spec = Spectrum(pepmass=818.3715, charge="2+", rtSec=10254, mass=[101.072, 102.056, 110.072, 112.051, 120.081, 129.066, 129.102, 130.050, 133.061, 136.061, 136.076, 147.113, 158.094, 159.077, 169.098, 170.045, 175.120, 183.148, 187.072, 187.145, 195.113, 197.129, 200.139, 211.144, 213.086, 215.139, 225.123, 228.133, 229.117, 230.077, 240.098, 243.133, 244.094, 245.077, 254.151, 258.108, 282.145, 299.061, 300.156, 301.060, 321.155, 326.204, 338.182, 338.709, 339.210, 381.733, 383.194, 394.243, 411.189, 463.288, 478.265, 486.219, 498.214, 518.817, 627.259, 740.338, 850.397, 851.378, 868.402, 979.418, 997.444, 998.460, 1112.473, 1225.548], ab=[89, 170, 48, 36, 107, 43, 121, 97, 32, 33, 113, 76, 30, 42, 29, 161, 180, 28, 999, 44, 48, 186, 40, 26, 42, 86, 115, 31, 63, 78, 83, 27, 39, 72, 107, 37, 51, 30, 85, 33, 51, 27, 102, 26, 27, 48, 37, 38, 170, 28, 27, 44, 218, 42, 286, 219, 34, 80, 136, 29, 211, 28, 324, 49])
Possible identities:
* [-17.0265]-QIGEIDEQIEC[+57.0215]YR - 99%
Modifications: cyclisation to pyroglutamate on the N-terminus and carbamidomethylation on C11 | Elemental formula: C69H106N18O26S | Calculated monoisotopic mass: 1634.7246 Da | Error: +2.3 ppm | Bonds covered: 11 of 12 | Protein match: Zinc finger protein 830 (ZNF830, Q96NB3) | Protein's organism: Homo sapiens | Measured neutral mass: 1634.728 Da
Ion assignments: 101.072 -> Imm-Q | 102.056 -> Imm-E | 136.076 -> Imm-Y | 158.094 -> y1-NH3 | 159.077 -> GE-CO internal | 175.120 -> y1 | 187.072 -> GE internal | 197.129 -> a2 | 215.139 -> EI-CO internal | 225.123 -> b2 | 229.117 -> ID internal | 240.098 -> EQ-H2O internal | 243.133 -> EI internal | 245.077 -> DE internal | 254.151 -> a3 | 258.108 -> EQ internal | 282.145 -> b3 | 300.156 -> IGE internal | 321.155 -> y2-NH3 | 338.182 -> y2 | 383.194 -> a4 | 411.189 -> b4 | 486.219 -> IDEQ internal | 498.214 -> y3 | 627.259 -> y4 | 740.338 -> y5 | 850.397 -> y6-H2O | 851.378 -> y6-NH3 | 868.402 -> y6 | 997.444 -> y7 | 1112.473 -> y8 | 1225.548 -> y9

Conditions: Taxonomy: Homo sapiens. Experimental condition: strain: HUVEC (primary human umbilical vein endothelial cells); material: endothelial cells; treatment: interleukin 1-beta; extract: nuclear protein fraction; method: label-free DDA, Q Exactive. Cleavage enzyme: trypsin. Fragmentation by HCD.